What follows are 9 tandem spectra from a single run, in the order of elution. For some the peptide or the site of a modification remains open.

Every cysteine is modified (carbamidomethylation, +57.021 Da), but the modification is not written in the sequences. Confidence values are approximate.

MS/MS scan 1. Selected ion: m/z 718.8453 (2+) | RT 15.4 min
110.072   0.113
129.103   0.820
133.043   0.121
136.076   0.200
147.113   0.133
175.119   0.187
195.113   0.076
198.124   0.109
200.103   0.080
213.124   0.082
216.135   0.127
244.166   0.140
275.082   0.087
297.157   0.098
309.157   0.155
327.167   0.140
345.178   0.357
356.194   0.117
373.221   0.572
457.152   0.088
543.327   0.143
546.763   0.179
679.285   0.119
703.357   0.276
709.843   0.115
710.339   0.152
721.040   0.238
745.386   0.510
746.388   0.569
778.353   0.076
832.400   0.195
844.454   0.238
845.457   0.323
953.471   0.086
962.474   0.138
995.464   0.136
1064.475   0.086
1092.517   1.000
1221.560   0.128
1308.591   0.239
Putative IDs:
1. KSEPYECGIPTR [0.99]
Modified residues: only the fixed ones
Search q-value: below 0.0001
Assigned peaks:
110.072   0.113 ?
129.103   0.820 ?
133.043   0.121 imm C(cam)
136.076   0.200 imm Y
147.113   0.133 ?
175.119   0.187 y1
195.113   0.076 ?
198.124   0.109 b2-H2O
200.103   0.080 ?
213.124   0.082 ?
216.135   0.127 b2
244.166   0.140 ?
275.082   0.087 ?
297.157   0.098 ?
309.157   0.155 ?
327.167   0.140 b3-H2O
345.178   0.357 b3
356.194   0.117 y3-NH3
373.221   0.572 y3
457.152   0.088 ?
543.327   0.143 y5
546.763   0.179 y9^2+
679.285   0.119 ?
703.357   0.276 y6
709.843   0.115 prec-H2O^2+
710.339   0.152 prec-NH3^2+
721.040   0.238 ?
745.386   0.510 ?
746.388   0.569 ?
778.353   0.076 ?
832.400   0.195 y7
844.454   0.238 ?
845.457   0.323 ?
953.471   0.086 ?
962.474   0.138 ?
995.464   0.136 y8
1064.475   0.086 b9
1092.517   1.000 y9
1221.560   0.128 y10
1308.591   0.239 y11

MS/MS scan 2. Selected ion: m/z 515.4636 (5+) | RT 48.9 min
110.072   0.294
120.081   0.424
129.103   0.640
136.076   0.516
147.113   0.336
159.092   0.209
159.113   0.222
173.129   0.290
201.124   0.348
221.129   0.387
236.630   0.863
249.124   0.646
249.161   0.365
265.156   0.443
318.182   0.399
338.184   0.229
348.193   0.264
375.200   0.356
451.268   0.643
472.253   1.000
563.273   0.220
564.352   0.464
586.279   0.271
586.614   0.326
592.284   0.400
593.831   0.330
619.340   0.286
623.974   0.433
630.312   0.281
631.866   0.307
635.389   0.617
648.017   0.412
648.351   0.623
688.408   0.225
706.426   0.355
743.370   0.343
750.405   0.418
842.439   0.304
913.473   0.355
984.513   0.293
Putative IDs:
1. HKDFDIHGVQFHPESLLTPGGNK [0.90]
Modified residues: none
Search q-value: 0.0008
Assigned peaks:
110.072   0.294 imm H
120.081   0.424 imm F
129.103   0.640 y1-H2O
136.076   0.516 ?
147.113   0.336 y1
159.092   0.209 ?
159.113   0.222 ?
173.129   0.290 ?
201.124   0.348 ?
221.129   0.387 ?
236.630   0.863 y5^2+
249.124   0.646 ?
249.161   0.365 ?
265.156   0.443 ?
318.182   0.399 y3
338.184   0.229 ?
348.193   0.264 ?
375.200   0.356 y4
451.268   0.643 ?
472.253   1.000 y5
563.273   0.220 b14^3+
564.352   0.464 ?
586.279   0.271 ?
586.614   0.326 ?
592.284   0.400 b15^3+
593.831   0.330 ?
619.340   0.286 ?
623.974   0.433 ?
630.312   0.281 ?
631.866   0.307 ?
635.389   0.617 ?
648.017   0.412 ?
648.351   0.623 ?
688.408   0.225 ?
706.426   0.355 ?
743.370   0.343 ?
750.405   0.418 ?
842.439   0.304 ?
913.473   0.355 ?
984.513   0.293 ?

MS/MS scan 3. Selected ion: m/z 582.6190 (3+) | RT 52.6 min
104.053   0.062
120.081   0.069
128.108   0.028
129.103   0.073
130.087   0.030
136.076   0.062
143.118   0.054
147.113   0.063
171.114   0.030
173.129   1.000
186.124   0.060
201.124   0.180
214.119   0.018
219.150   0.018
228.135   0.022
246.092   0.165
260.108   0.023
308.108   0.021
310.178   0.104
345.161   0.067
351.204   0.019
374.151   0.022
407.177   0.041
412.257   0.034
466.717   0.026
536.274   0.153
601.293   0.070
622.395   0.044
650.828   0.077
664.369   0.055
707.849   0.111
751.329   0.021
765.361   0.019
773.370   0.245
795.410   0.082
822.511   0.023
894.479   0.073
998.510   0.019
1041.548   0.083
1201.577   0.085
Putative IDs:
1. SIMNVCFVMKPEYK [0.99]
Modified residues: only the fixed ones
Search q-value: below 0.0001
Assigned peaks:
104.053   0.062 imm M
120.081   0.069 imm F
128.108   0.028 ?
129.103   0.073 y1-H2O
130.087   0.030 y1-NH3
136.076   0.062 imm Y
143.118   0.054 ?
147.113   0.063 y1
171.114   0.030 ?
173.129   1.000 a2
186.124   0.060 internal-NV-CO
201.124   0.180 b2
214.119   0.018 internal-NV
219.150   0.018 ?
228.135   0.022 ?
246.092   0.165 internal-MN
260.108   0.023 internal-VC
308.108   0.021 internal-CF
310.178   0.104 y2
345.161   0.067 internal-MNV
351.204   0.019 ?
374.151   0.022 internal-NVC
407.177   0.041 internal-VCF
412.257   0.034 ?
466.717   0.026 ?
536.274   0.153 y4
601.293   0.070 y9^2+
622.395   0.044 ?
650.828   0.077 y10^2+
664.369   0.055 y5
707.849   0.111 y11^2+
751.329   0.021 ?
765.361   0.019 ?
773.370   0.245 y12^2+
795.410   0.082 y6
822.511   0.023 ?
894.479   0.073 y7
998.510   0.019 ?
1041.548   0.083 y8
1201.577   0.085 y9

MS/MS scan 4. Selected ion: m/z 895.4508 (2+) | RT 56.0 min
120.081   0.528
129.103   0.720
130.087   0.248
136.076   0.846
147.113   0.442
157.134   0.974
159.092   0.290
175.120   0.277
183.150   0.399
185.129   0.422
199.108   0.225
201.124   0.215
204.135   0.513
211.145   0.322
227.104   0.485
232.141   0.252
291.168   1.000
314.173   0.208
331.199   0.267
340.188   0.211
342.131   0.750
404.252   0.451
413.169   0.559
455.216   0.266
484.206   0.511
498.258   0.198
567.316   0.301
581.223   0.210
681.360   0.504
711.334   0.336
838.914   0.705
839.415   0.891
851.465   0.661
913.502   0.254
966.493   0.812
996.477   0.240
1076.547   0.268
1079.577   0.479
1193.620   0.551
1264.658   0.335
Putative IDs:
1. IPEDAANLDGINYLSGK [0.99]
Modified residues: none
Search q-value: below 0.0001
Assigned peaks:
120.081   0.528 ?
129.103   0.720 y1-H2O
130.087   0.248 y1-NH3
136.076   0.846 imm Y
147.113   0.442 y1
157.134   0.974 ?
159.092   0.290 ?
175.120   0.277 ?
183.150   0.399 a2
185.129   0.422 ?
199.108   0.225 internal-PE-CO
201.124   0.215 internal-LS
204.135   0.513 y2
211.145   0.322 b2
227.104   0.485 internal-PE
232.141   0.252 ?
291.168   1.000 y3
314.173   0.208 ?
331.199   0.267 ?
340.188   0.211 b3
342.131   0.750 internal-PED
404.252   0.451 y4
413.169   0.559 internal-PEDA
455.216   0.266 b4
484.206   0.511 internal-PEDAA
498.258   0.198 ?
567.316   0.301 y5
581.223   0.210 ?
681.360   0.504 y6
711.334   0.336 b7
838.914   0.705 y16^2+
839.415   0.891 y16^2+ 13C
851.465   0.661 y8
913.502   0.254 ?
966.493   0.812 y9
996.477   0.240 b10
1076.547   0.268 ?
1079.577   0.479 y10
1193.620   0.551 y11
1264.658   0.335 y12

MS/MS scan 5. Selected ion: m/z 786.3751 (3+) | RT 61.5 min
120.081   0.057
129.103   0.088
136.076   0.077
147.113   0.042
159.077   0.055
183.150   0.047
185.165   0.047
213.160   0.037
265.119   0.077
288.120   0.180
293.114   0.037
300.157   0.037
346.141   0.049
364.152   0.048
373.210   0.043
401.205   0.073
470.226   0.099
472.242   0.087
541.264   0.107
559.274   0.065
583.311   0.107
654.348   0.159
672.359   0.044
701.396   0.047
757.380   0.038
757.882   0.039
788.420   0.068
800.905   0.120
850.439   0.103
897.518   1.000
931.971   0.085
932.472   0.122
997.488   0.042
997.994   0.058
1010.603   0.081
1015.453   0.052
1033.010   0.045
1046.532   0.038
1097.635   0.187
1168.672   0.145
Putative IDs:
1. EYAMYVSGGGLSLGDRDYYLK [0.90]
Modified residues: none
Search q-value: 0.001
Assigned peaks:
120.081   0.057 ?
129.103   0.088 y1-H2O
136.076   0.077 imm Y
147.113   0.042 y1
159.077   0.055 ?
183.150   0.047 ?
185.165   0.047 ?
213.160   0.037 ?
265.119   0.077 a2
288.120   0.180 ?
293.114   0.037 b2
300.157   0.037 ?
346.141   0.049 b3-H2O
364.152   0.048 b3
373.210   0.043 ?
401.205   0.073 ?
470.226   0.099 ?
472.242   0.087 ?
541.264   0.107 ?
559.274   0.065 ?
583.311   0.107 ?
654.348   0.159 ?
672.359   0.044 ?
701.396   0.047 ?
757.380   0.038 ?
757.882   0.039 ?
788.420   0.068 ?
800.905   0.120 y15^2+
850.439   0.103 y16^2+
897.518   1.000 ?
931.971   0.085 y17^2+
932.472   0.122 y17^2+ 13C
997.488   0.042 y18^2+
997.994   0.058 y18^2+ 13C
1010.603   0.081 ?
1015.453   0.052 ?
1033.010   0.045 y19^2+
1046.532   0.038 ?
1097.635   0.187 ?
1168.672   0.145 ?
Looks chimeric with: TGEIASIPVGEGLLGR (2+), giving b2 = 159.077, b3 = 288.120, b4 = 401.205, b5 = 472.242, b6 = 559.274, b7 = 672.359, y7 = 701.396, y9 = 897.518, y10 = 1010.603, y11 = 1097.635, y12 = 1168.672

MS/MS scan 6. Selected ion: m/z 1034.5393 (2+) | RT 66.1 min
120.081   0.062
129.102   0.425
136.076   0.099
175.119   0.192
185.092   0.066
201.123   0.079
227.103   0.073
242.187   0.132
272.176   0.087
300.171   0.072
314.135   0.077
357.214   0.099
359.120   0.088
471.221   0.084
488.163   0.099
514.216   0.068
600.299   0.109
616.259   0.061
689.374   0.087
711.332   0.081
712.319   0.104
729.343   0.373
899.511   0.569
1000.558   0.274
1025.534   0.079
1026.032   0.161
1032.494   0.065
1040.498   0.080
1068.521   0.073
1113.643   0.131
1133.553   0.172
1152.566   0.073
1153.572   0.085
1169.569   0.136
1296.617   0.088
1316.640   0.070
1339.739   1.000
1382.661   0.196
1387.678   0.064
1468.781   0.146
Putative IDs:
1. LKDNEEPELTPLSQWIR [0.98]
Modified residues: none
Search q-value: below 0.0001
Assigned peaks:
120.081   0.062 ?
129.102   0.425 ?
136.076   0.099 ?
175.119   0.192 y1
185.092   0.066 ?
201.123   0.079 internal-LS
227.103   0.073 internal-EP
242.187   0.132 b2
272.176   0.087 internal-WI-CO
300.171   0.072 internal-WI
314.135   0.077 ?
357.214   0.099 b3
359.120   0.088 internal-DNE
471.221   0.084 ?
488.163   0.099 internal-DNEE
514.216   0.068 ?
600.299   0.109 b5
616.259   0.061 ?
689.374   0.087 y5
711.332   0.081 b6-H2O
712.319   0.104 b6-NH3
729.343   0.373 b6
899.511   0.569 y7
1000.558   0.274 y8
1025.534   0.079 prec-H2O^2+
1026.032   0.161 prec-NH3^2+
1032.494   0.065 ?
1040.498   0.080 ?
1068.521   0.073 b9
1113.643   0.131 y9
1133.553   0.172 ?
1152.566   0.073 ?
1153.572   0.085 ?
1169.569   0.136 b10
1296.617   0.088 ?
1316.640   0.070 ?
1339.739   1.000 y11
1382.661   0.196 ?
1387.678   0.064 ?
1468.781   0.146 y12

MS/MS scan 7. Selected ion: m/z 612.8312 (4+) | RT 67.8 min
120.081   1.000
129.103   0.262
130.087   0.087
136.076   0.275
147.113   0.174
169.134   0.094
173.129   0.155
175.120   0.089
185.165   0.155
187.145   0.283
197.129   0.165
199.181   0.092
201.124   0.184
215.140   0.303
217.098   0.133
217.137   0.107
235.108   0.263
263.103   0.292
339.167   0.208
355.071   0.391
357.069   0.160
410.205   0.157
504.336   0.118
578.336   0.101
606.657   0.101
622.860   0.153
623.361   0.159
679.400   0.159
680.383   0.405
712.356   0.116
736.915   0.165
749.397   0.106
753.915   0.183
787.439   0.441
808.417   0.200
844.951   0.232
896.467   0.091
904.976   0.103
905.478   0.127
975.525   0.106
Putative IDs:
1. EINAVLSNTFGFGGHNAAIIFKK [0.60]
2. something else [0.40]
Assigned peaks:
120.081   1.000 imm F
129.103   0.262 y1-H2O
130.087   0.087 y1-NH3
136.076   0.275 ?
147.113   0.174 y1
169.134   0.094 ?
173.129   0.155 ?
175.120   0.089 ?
185.165   0.155 ?
187.145   0.283 ?
197.129   0.165 ?
199.181   0.092 ?
201.124   0.184 ?
215.140   0.303 a2
217.098   0.133 ?
217.137   0.107 ?
235.108   0.263 ?
263.103   0.292 ?
339.167   0.208 b3-H2O
355.071   0.391 ?
357.069   0.160 ?
410.205   0.157 b4-H2O
504.336   0.118 ?
578.336   0.101 y11^2+
606.657   0.101 ?
622.860   0.153 ?
623.361   0.159 ?
679.400   0.159 ?
680.383   0.405 y13^2+
712.356   0.116 ?
736.915   0.165 ?
749.397   0.106 ?
753.915   0.183 y14^2+
787.439   0.441 ?
808.417   0.200 ?
844.951   0.232 ?
896.467   0.091 y17-NH3^2+
904.976   0.103 y17^2+
905.478   0.127 y17^2+ 13C
975.525   0.106 ?

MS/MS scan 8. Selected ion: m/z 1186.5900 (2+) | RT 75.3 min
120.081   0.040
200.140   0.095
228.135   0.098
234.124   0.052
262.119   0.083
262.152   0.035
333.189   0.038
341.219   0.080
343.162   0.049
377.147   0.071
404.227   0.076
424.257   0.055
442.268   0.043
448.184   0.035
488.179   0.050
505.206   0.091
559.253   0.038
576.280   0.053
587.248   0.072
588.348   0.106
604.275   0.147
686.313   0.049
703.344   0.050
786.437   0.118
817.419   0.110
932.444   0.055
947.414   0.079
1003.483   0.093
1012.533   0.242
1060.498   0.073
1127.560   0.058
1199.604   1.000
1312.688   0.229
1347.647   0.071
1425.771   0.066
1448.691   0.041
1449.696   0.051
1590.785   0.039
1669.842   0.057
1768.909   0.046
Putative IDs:
1. NFDAGVVDEIIPVADNDAIAASR [0.99]
Modified residues: none
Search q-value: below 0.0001
Assigned peaks:
120.081   0.040 imm F
200.140   0.095 ?
228.135   0.098 internal-AGV
234.124   0.052 a2
262.119   0.083 b2
262.152   0.035 y2
333.189   0.038 y3
341.219   0.080 ?
343.162   0.049 internal-DAGV
377.147   0.071 b3
404.227   0.076 y4
424.257   0.055 ?
442.268   0.043 ?
448.184   0.035 b4
488.179   0.050 b5-NH3
505.206   0.091 b5
559.253   0.038 ?
576.280   0.053 a6
587.248   0.072 b6-NH3
588.348   0.106 y6
604.275   0.147 b6
686.313   0.049 b7-NH3
703.344   0.050 b7
786.437   0.118 ?
817.419   0.110 y8
932.444   0.055 y9
947.414   0.079 b9
1003.483   0.093 y10
1012.533   0.242 ?
1060.498   0.073 b10
1127.560   0.058 ?
1199.604   1.000 y12
1312.688   0.229 y13
1347.647   0.071 ?
1425.771   0.066 y14
1448.691   0.041 ?
1449.696   0.051 ?
1590.785   0.039 ?
1669.842   0.057 y16
1768.909   0.046 y17

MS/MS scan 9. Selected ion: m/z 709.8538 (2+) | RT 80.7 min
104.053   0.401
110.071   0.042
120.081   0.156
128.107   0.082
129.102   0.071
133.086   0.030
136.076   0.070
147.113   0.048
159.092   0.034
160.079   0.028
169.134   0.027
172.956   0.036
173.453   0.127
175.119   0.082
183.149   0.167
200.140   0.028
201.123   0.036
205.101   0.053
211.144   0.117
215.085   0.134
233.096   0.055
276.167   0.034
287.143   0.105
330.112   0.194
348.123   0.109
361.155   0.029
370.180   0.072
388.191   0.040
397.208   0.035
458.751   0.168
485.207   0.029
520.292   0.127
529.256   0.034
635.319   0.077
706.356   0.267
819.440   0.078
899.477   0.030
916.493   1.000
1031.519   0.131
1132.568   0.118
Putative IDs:
1. [Acetyl]-IMTDPIADMLTR [0.99]
Modified residues: acetylation on the N-terminus
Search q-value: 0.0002
Assigned peaks:
104.053   0.401 imm M
110.071   0.042 ?
120.081   0.156 ?
128.107   0.082 a1
129.102   0.071 ?
133.086   0.030 ?
136.076   0.070 ?
147.113   0.048 ?
159.092   0.034 ?
160.079   0.028 ?
169.134   0.027 ?
172.956   0.036 ?
173.453   0.127 ?
175.119   0.082 y1
183.149   0.167 internal-PI-CO
200.140   0.028 ?
201.123   0.036 ?
205.101   0.053 internal-MT-CO
211.144   0.117 internal-PI
215.085   0.134 internal-MT-H2O
233.096   0.055 internal-MT
276.167   0.034 y2
287.143   0.105 b2
330.112   0.194 internal-MTD-H2O
348.123   0.109 internal-MTD
361.155   0.029 ?
370.180   0.072 b3-H2O
388.191   0.040 b3
397.208   0.035 internal-DPIA
458.751   0.168 y8^2+
485.207   0.029 b4-H2O
520.292   0.127 y4
529.256   0.034 ?
635.319   0.077 y5
706.356   0.267 y6
819.440   0.078 y7
899.477   0.030 ?
916.493   1.000 y8
1031.519   0.131 y9
1132.568   0.118 y10

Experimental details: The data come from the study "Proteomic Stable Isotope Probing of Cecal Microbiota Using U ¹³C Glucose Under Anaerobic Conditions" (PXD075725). Recorded for this sample: organism: mouse cecal microbiota; treatment: 100% U-13C glucose labelling; medium: deoxygenated M9 medium with 0.3 g/L sodium thioglycolate; setting: anaerobic incubation. The peptides come from proteins digested with trypsin. Data were collected with HCD fragmentation on Orbitrap Fusion Lumos.